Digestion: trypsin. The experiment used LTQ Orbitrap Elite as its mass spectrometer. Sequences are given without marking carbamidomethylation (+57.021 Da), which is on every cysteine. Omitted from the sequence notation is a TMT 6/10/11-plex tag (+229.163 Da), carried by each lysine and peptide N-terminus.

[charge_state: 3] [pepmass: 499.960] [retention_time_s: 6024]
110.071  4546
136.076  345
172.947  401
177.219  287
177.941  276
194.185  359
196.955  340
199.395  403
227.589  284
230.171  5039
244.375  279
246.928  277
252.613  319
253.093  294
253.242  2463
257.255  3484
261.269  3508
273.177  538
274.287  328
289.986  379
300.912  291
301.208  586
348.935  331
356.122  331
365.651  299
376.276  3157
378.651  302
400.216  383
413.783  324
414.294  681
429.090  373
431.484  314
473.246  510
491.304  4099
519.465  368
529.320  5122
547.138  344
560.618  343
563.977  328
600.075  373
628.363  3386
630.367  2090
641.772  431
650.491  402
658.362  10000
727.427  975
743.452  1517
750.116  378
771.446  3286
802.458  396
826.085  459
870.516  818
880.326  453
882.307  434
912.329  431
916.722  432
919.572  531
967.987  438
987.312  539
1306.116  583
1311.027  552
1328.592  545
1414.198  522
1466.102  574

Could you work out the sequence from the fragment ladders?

The neutral mass is 1496.858 Da for the 3+ precursor at m/z 499.960.

Start at 19.018 (water plus a proton) and follow the y series from the C-terminus:
y1 376.276: +357.258 = K(+229.16)
y2 491.304: +115.028 = D
y3 628.363: +137.059 = H
y4 727.427: +99.064 = V
Difference between MH+ and the last y ion: 770.44 = a gap (residues unknown)

Stepping through the b ions from the N-terminus, beginning from a proton (1.007):
b1 301.208: +300.201 = A with the terminal +229.16
b2 414.294: +113.086 = L/I
b3 529.320: +115.026 = D
b4 658.362: +129.042 = E
b5 771.446: +113.084 = L/I
b6 870.516: +99.070 = V
MH+ less water exceeds the last b ion by 609.34, corresponding to a gap (residues unknown)

The peptide AIDEIVHDK is the match, with a theoretical mass of 1496.860 Da. These steps cannot tell L from I.

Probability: 99%
Interpreted peaks: 658.362 b4, 529.320 b3, 230.171 intact tag, 110.071 imm H, 491.304 y2, 628.363 y3, 771.446 b5, 376.276 y1, 630.367 a4, 743.452 a5, 727.427 y4, 870.516 b6, 414.294 b2, 301.208 b1, 253.093 int HD